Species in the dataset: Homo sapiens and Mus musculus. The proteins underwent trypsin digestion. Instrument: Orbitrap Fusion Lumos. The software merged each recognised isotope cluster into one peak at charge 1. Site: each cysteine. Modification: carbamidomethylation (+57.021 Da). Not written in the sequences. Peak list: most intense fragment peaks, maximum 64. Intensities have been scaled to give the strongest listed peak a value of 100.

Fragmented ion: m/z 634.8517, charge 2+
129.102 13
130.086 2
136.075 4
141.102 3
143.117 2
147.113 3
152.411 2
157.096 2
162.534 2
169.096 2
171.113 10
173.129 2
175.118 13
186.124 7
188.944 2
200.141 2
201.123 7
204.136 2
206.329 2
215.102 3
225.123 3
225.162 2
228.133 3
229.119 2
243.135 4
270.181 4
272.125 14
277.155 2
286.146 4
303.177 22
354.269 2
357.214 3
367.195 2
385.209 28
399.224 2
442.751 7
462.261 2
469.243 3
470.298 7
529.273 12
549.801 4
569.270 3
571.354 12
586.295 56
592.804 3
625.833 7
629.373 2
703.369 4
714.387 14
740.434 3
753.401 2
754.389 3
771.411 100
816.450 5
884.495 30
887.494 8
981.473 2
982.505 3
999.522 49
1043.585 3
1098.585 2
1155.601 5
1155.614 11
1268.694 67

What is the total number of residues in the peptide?
12 amino acid residues.

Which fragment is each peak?
  175.118 y1 +R
  303.177 y2 +Q
  529.273 y4 +PE
  586.295 y5 +G
  714.387 y6 +K
  771.411 y7 +G
  884.495 y8 +I
  442.751 y8++
  999.522 y9 +D
  1098.585 y10 +V
  549.801 y10++
  1155.614 y11 +G
  171.113 b2 +LG
  270.181 b3 +V
  385.209 b4 +D
  740.434 b8
  569.270 y5-NH3
  753.401 y7-H2O
  754.389 y7-NH3
  367.195 b4-H2O
  143.117 a2
  357.214 a4
  1268.694 parent
  129.102 internal GV-CO
  157.096 internal GV
  186.124 internal GK
  201.123 internal DI-CO
  215.102 internal VD
  229.119 internal DI
  272.125 internal GVD

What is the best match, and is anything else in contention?
LGVDIGKGPEQR
Confidence in the match: 99%